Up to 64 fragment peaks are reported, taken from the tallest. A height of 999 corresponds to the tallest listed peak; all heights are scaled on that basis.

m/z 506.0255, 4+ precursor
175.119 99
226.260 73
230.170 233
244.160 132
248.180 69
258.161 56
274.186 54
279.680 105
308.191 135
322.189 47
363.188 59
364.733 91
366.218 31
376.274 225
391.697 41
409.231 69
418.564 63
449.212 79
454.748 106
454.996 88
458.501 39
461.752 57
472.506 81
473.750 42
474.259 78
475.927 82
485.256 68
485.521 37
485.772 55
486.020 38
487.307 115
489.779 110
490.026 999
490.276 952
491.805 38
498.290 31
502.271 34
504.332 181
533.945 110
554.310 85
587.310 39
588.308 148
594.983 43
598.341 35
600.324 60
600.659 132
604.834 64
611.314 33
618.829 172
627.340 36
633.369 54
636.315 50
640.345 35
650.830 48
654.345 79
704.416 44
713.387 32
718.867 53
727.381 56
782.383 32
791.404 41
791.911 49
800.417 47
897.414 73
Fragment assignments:
376.274 → y1
504.332 → y2
633.369 → y3
704.416 → y4
258.161 → b2^2
322.189 → b3^2
487.307 → y2-NH3
244.160 → y2-NH3^2
308.191 → y3-H2O^2
498.290 → b2-NH3
650.830 → b8-NH3^2
490.026 → precursor-CH4SO^4
230.170 → whole tag
490.276 → precursor-CH4SO^4 isotope
Candidate: [+229.1629]-REQLM[+15.9949]REEAEQK[+229.1629]
Estimated confidence: very high
Modified residues: a TMT 6/10/11-plex tag on the N-terminus, oxidation on M5 and a TMT 6/10/11-plex tag on K12
Elemental formula: C78[13C]8H147N23[15N]2O28S
Error: -2.4 ppm
Matched intensity: 50%
Cleavages seen: 6 of 11
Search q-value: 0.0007
Order not fixed by the main ion series: R1-E2, L4-E8

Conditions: The material is from Homo sapiens. Sample details: strain: SaOS-2; material: osteosarcoma cells; tmt mix: MST4 overexpression and empty vector control, three replicates each. Proteins were cut into peptides with trypsin. Peptides were fragmented with HCD and the spectra were recorded on Orbitrap Fusion.